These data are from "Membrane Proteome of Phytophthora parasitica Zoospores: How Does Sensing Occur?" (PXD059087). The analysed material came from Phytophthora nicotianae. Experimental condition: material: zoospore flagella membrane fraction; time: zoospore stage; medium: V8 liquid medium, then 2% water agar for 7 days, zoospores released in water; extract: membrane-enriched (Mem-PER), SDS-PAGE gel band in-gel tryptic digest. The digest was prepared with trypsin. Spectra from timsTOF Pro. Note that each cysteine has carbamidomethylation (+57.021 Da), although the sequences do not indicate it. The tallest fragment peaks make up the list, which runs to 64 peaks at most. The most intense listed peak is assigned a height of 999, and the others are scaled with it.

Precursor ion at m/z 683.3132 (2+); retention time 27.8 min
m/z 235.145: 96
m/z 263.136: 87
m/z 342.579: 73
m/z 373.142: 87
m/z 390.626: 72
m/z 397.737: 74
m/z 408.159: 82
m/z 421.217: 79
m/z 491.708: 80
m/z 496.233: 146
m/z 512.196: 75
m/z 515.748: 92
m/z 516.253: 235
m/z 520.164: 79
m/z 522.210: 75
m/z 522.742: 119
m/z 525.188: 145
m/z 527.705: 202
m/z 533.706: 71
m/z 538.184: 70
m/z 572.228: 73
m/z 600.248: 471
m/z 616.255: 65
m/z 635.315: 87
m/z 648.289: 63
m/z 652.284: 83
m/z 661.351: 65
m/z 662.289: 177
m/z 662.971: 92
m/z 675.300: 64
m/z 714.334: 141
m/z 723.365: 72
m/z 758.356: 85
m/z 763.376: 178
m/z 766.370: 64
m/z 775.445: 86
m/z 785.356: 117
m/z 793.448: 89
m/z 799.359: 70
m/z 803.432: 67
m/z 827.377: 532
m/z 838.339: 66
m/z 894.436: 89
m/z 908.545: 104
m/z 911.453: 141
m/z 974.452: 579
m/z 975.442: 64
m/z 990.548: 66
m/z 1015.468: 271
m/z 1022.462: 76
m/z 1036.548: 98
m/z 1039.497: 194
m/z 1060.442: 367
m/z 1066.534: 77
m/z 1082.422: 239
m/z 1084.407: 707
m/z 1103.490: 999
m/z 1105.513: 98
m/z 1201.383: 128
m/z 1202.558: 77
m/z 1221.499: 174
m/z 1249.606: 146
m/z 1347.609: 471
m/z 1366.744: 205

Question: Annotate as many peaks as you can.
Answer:
1103.490,y8
974.452,y7
827.377,y6
600.248,y4
1039.497,y8-64
763.376,y6-64
235.145,a2
1202.558,y9

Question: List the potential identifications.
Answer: YVEFNIM[+15.9949]YDR
Reliability: 0.99

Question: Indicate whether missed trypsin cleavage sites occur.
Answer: No, none.

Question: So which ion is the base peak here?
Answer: Assignment for m/z 1103.490: y8, i.e. the last 8 residues (EFNIMYDR), charge 1+.

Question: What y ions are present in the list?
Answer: y4, y6, y7, y8 and y9.

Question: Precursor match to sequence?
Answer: By calculation the m/z is 683.3108, which means an error of +3.5 ppm.